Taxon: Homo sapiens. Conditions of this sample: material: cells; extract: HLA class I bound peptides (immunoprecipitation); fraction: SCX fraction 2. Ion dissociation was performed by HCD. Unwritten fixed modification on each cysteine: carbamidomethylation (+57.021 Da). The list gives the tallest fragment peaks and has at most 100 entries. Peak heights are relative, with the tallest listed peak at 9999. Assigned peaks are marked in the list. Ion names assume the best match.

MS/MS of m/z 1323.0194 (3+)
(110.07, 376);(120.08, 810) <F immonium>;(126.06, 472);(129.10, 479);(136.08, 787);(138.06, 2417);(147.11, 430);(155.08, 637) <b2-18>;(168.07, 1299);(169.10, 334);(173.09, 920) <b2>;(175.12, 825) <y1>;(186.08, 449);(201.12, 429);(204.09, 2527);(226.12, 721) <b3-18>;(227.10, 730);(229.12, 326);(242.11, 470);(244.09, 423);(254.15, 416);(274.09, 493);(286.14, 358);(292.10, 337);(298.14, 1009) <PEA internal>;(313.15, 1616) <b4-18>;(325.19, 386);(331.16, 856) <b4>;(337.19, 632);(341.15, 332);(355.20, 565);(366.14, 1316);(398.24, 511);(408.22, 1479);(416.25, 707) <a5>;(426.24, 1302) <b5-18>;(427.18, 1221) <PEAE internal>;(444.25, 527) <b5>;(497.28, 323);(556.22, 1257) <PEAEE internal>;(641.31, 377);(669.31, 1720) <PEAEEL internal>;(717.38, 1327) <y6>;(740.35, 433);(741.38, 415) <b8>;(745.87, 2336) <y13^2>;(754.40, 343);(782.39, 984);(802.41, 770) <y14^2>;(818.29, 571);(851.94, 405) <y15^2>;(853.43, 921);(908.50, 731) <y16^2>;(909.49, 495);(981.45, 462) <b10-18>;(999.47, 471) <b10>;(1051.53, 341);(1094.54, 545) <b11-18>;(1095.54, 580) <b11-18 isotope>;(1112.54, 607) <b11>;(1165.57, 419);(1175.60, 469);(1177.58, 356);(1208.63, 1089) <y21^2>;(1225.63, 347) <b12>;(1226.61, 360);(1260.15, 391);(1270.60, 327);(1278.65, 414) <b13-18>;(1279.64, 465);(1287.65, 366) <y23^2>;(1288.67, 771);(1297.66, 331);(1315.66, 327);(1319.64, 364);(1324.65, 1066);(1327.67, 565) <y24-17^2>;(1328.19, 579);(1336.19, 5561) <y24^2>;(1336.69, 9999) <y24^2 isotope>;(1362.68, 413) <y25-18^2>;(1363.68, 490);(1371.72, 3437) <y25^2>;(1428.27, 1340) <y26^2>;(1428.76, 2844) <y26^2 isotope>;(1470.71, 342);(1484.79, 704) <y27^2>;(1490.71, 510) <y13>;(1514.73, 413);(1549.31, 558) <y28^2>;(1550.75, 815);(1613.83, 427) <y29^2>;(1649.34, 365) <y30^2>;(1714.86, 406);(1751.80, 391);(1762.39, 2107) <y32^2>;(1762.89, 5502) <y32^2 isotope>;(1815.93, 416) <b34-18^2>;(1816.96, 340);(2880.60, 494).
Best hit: ATASLPEAEELIAPGTPIQFDIVLPATEFLDQNRGSR
Reliability: 99%
Modified residues: none
Calculated mass: 3966.0375 Da
Precursor mass error: -0.3 ppm
Cleavages seen: 18 of 36
Taxon: Homo sapiens
Observed mass: 3966.036 Da
Order not fixed by the main ion series: A1-T2, A3-S4, P6-E7, G15-T16, P17-D21, P25-D31, Q32-S36